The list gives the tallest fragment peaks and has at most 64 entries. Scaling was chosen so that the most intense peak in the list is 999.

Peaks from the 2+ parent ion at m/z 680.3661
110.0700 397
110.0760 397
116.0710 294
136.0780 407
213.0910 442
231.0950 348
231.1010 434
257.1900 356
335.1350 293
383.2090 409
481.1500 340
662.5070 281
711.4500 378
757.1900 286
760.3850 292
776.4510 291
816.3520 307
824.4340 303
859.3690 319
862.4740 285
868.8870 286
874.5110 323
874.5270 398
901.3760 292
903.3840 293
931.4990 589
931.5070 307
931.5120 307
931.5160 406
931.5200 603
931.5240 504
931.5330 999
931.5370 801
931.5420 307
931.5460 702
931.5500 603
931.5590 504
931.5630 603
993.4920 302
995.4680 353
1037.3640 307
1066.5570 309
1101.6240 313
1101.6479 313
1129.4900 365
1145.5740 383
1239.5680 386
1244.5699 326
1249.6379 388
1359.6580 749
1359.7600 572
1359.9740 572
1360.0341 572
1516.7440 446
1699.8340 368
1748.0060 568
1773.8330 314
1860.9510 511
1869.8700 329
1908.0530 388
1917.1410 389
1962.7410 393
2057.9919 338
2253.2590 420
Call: EEGIGYNIIRVP - fairly confident
Mods: none; Chemical formula: C61H98N16O19; Precursor mass error: -1.3 ppm; Share of listed intensity explained: 14%; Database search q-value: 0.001; Protein: Lysosomal acid glucosylceramidase (GBA1, P04062); Residues: 150-161
Fragment annotation:
y1+: 116.0710
y6+: 711.4500
y7+: 874.5110
y8+: 931.5370
y10+: 1101.6479
b10+: 1145.5740
b8-NH3+: 859.3690
a2+: 231.0950
imm(Y): 136.0780

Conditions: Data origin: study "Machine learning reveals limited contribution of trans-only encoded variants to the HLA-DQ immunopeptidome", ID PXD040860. The sample originates from Homo sapiens. The sample: run type: fraction series; strain: IHW09072; material: HLA-homozygous B lymphoblastoid cells; medium: RPMI with 15% fetal bovine serum and sodium pyruvate; extract: HLA-DQ-bound peptides (SPVL3 antibody affinity eluate); fraction: RP-HPLC fraction 23. No protease was used to prepare these peptides. The mass spectrometer was TripleTOF 5600.